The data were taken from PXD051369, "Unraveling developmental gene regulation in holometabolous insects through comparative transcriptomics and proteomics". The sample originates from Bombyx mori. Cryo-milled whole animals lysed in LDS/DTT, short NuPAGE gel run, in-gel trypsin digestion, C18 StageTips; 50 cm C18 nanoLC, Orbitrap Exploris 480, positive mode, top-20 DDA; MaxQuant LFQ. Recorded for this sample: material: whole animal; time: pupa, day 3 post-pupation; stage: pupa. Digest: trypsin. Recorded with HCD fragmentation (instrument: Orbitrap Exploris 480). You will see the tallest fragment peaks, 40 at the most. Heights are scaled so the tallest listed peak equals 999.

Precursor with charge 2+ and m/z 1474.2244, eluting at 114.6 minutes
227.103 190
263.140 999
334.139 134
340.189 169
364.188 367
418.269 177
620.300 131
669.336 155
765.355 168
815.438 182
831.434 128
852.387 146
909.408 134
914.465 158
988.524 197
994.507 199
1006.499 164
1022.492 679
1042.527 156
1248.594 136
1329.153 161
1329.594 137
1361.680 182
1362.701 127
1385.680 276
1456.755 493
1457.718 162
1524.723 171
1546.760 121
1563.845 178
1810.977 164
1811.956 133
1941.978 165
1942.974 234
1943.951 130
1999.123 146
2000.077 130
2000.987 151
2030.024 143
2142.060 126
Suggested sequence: YKPSSNELSPNAIEEFVQSFFDGTLK
Confidence: low, 60%
Not ruled out: other [low, 40%]
Observed mass: 2946.434 Da
Peaks accounted for:
418.269: y4
765.355: y13-17(2+)
914.465: y8
1006.499: b9
1042.527: y9
1546.760: y13
1941.978: y17
1942.974: y17 isotope
2142.060: y19